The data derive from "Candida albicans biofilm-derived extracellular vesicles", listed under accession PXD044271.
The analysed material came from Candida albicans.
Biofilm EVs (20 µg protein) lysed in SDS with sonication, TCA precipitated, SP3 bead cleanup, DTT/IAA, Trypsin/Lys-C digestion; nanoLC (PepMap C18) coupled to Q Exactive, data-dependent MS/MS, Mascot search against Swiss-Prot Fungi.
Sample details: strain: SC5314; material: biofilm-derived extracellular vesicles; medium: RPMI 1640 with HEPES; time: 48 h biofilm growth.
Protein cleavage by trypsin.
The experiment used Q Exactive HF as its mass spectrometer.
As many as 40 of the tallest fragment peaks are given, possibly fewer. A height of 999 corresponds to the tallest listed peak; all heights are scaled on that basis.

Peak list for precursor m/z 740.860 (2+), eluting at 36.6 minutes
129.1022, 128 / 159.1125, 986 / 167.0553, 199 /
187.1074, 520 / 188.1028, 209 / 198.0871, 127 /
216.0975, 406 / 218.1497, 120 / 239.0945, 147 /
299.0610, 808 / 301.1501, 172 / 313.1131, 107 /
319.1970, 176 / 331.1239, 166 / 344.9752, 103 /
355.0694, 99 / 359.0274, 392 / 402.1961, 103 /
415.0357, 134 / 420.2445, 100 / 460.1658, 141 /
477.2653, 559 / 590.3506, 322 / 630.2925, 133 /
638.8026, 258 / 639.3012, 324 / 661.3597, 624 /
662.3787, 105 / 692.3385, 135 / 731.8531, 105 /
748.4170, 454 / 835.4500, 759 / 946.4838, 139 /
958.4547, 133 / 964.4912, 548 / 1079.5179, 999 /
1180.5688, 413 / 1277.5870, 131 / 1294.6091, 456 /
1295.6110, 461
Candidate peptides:
1. SVNTDESSALGTTAK [99%]
Formula: C59H101N17O27
Calculated monoisotopic mass: 1479.7053 Da
Share of listed intensity explained: 76%
Measured neutral mass: 1479.705 Da
Order not fixed by the main ion series: S1-V2, S8-A9, A14-K15
Assigned peaks: y_1-H2O+ at 129.1022; a_2+ at 159.1125; b_2+ at 187.1074; internal-NT-CO at 188.1028; internal-NT-H2O at 198.0871; internal-NT at 216.0975; y_2+ at 218.1497; b_3+ at 301.1501; internal-NTD-H2O at 313.1131; y_3+ at 319.1970; internal-NTD at 331.1239; b_4+ at 402.1961; y_4+ at 420.2445; internal-NTDE at 460.1658; y_5+ at 477.2653; y_6+ at 590.3506; y_13-H2O++ at 638.8026; y_13-NH3++ at 639.3012; p-H2O++ at 731.8531; y_8+ at 748.4170; y_9+ at 835.4500; y_10-H2O+ at 946.4838; y_10+ at 964.4912; y_11+ at 1079.5179; y_12+ at 1180.5688; y_13-NH3+ at 1277.5870; y_13+ at 1294.6091; y_13+ isotope at 1295.6110